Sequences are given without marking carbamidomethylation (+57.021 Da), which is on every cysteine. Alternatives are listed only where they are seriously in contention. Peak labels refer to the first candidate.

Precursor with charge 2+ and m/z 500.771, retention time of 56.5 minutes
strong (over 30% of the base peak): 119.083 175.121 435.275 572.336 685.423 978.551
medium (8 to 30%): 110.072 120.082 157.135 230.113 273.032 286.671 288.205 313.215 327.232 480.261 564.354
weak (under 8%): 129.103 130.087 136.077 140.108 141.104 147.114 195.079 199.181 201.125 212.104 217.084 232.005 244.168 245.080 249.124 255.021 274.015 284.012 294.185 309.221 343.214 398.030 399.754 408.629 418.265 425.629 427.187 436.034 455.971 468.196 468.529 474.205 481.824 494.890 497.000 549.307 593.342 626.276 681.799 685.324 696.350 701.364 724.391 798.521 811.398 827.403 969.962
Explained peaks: y1 175.12; y2 288.21; y3 435.28; y4 572.34; y4^2 286.67; y5 685.42; y5^2 343.21; y6^2 399.75; immonium H 110.07; immonium F 120.08
Peptide call: (+42.01)-CILHFLR
Reliability: 0.90
PTMs: acetylation on the N-terminus; Chemical formula: C46H73N13O10S; Matched intensity: 38%; Precursor neutral mass: 999.527 Da; Stretches of unproven order: none

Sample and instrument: The sample was sourced from Homo sapiens. Fragmentation: HCD.